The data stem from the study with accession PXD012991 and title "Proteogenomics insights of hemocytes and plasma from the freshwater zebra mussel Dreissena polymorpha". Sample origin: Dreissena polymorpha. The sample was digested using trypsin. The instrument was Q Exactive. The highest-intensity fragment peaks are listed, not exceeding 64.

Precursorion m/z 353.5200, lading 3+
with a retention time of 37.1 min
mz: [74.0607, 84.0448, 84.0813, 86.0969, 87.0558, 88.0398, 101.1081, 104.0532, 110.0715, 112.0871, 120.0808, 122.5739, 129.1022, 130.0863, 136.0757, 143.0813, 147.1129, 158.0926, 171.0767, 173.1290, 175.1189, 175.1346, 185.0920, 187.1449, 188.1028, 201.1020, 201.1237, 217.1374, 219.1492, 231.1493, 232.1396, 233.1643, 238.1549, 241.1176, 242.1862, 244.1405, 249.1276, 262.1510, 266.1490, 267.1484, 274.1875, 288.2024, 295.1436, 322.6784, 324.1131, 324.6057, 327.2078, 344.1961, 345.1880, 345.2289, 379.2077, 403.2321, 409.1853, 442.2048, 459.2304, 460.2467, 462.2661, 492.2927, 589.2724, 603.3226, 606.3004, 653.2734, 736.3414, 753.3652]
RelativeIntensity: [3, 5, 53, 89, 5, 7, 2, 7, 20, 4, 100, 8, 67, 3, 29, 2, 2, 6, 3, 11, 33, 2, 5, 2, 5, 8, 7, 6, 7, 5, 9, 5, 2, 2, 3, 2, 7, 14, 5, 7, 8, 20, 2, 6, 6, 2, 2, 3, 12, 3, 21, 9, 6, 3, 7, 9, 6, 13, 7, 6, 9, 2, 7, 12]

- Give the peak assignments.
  {"175.1189": "y1", "262.1510": "y2", "409.1853": "y3", "242.1862": "b2", "158.0926": "y1-17", "244.1405": "y2-18", "122.5739": "y2-18^2+", "345.1880": "y3-64", "459.2304": "y4-64", "606.3004": "y5-64", "653.2734": "y5-17", "753.3652": "y6-64", "84.0813": "immonium K-17", "86.0969": "immonium L/I", "87.0558": "immonium N", "101.1081": "immonium K", "104.0532": "immonium M", "112.0871": "immonium R-17", "120.0808": "immonium F"}

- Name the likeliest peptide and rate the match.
  - LKFFNM[+15.9949]SR - 95%